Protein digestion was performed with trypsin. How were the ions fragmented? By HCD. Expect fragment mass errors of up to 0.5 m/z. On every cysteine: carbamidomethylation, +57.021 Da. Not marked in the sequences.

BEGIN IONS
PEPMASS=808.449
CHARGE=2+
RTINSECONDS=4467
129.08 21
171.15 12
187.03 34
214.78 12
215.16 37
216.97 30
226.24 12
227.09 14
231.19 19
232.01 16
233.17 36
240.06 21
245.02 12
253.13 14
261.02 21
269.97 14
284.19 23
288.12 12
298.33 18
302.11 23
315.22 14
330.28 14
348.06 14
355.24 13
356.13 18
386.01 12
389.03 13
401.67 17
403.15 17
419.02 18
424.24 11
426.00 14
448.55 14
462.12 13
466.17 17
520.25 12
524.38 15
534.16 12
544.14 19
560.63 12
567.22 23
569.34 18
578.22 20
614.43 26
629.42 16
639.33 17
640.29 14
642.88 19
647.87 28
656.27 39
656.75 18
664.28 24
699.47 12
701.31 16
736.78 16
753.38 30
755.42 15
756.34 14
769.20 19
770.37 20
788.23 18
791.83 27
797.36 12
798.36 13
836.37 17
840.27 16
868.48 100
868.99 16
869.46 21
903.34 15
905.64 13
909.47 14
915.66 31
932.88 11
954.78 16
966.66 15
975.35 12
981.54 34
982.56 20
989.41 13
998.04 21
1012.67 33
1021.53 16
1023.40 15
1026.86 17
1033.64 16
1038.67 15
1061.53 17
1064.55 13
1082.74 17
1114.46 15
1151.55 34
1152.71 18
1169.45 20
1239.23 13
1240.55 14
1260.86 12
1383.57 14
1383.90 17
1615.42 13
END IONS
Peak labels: 233.17 [y2], 348.06 [y3], 534.16 [y5], 656.27 [b6], 868.48 [b8], 981.54 [b9], 1082.74 [b10], 215.16 [y2-H2O], 466.17 [b4-H2O], 639.33 [b6-NH3], 1064.55 [b10-H2O], 1151.55 [b11-H2O], 982.56 [b9 isotope], 1152.71 [b11-H2O isotope]
What it could be:
  LDVRGDIVLTSVDTL (0.99)
Modifications: none
Theoretical neutral mass: 1614.8829 Da
Matched intensity: 22%
Cleavages seen: 6 of 14
Neutral mass: 1614.883 Da
Cleavage: one end was not made by the enzyme
Stretches of unproven order: L1-D6, I7-V8, S11-V12, T14-L15